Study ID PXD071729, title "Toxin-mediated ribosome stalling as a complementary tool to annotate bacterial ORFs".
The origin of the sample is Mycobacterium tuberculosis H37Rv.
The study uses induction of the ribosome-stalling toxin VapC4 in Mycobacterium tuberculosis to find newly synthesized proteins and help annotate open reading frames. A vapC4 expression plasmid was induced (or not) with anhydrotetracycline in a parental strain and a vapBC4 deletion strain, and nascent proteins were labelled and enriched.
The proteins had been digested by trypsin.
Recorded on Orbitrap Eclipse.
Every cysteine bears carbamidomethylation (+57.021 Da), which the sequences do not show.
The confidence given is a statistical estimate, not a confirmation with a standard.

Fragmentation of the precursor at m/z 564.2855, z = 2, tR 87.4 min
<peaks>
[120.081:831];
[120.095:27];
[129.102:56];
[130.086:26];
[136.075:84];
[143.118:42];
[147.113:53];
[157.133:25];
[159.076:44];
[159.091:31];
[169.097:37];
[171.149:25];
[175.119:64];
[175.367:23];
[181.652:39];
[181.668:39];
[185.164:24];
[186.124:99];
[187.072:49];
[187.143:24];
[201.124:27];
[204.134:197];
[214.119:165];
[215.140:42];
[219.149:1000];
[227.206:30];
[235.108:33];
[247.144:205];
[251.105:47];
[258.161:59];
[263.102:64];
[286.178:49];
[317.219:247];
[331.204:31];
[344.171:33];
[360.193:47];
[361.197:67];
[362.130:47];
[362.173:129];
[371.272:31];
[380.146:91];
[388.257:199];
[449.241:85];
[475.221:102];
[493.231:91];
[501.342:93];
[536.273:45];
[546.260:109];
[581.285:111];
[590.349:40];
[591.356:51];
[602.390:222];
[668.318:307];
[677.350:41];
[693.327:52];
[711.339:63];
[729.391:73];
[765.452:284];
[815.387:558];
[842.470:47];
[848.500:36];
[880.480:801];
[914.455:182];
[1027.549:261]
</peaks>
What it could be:
  GGVVFSGYWR - 0.99
Molecular formula: C54H74N14O13 | Precursor error: +0.4 ppm | Bonds covered: 6 of 9 | Protein match: Long-chain-fatty-acid--CoA ligase FadD15 (fadD15, O53521) | Organism: Mycobacterium tuberculosis | Order not fixed by the main ion series: G1-V3, G7-Y8
Marked peaks: 120.081 -> imm. F, 136.075 -> imm. Y, 159.091 -> imm. W, 175.119 -> y1, 186.124 -> a3, 214.119 -> b3, 344.171 -> y2-NH3, 361.197 -> y2, 581.285 -> y4, 668.318 -> y5, 815.387 -> y6, 914.455 -> y7
Likely also present: VFDYTLAIGK (2+), giving 147.113 -> y1, 204.134 -> y2, 247.144 -> b2, 317.219 -> y3, 362.173 -> b3, 388.257 -> y4, 501.342 -> y5, 602.390 -> y6, 765.452 -> y7, 880.480 -> y8, 1027.549 -> y9